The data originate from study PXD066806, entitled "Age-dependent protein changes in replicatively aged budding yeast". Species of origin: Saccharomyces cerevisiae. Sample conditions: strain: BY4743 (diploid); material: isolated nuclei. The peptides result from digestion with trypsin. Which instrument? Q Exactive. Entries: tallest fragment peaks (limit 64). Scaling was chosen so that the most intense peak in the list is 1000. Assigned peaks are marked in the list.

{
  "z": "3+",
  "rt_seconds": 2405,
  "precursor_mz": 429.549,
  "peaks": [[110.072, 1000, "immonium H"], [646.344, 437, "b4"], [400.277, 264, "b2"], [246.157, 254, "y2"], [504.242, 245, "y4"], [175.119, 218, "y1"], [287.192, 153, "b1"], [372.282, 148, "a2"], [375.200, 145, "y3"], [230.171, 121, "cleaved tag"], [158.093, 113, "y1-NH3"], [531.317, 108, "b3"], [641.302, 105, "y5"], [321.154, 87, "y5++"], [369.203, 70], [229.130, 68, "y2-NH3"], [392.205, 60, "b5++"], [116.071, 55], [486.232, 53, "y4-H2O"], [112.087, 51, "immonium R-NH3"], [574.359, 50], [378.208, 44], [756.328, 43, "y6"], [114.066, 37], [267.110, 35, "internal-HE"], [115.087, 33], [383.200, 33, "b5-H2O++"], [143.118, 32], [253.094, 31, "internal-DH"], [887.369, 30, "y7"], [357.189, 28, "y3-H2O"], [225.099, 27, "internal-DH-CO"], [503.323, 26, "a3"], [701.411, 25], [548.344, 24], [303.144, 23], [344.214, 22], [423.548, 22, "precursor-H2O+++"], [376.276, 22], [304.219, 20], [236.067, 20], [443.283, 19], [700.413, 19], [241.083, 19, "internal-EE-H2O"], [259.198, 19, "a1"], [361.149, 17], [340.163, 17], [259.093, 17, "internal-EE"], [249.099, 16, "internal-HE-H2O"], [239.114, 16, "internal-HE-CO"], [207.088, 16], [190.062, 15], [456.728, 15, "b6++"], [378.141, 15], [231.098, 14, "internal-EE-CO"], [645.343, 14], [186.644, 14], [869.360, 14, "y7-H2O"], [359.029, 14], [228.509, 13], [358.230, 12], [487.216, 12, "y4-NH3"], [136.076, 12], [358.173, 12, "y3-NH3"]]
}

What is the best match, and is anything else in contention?
#1 [TMT6plex]-GIMDHEEAR (near certain)

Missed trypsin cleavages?
No missed cleavages.

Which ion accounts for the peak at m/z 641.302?
Peak m/z 641.302 -> y5: the last 5 residues (HEEAR), charge 1+.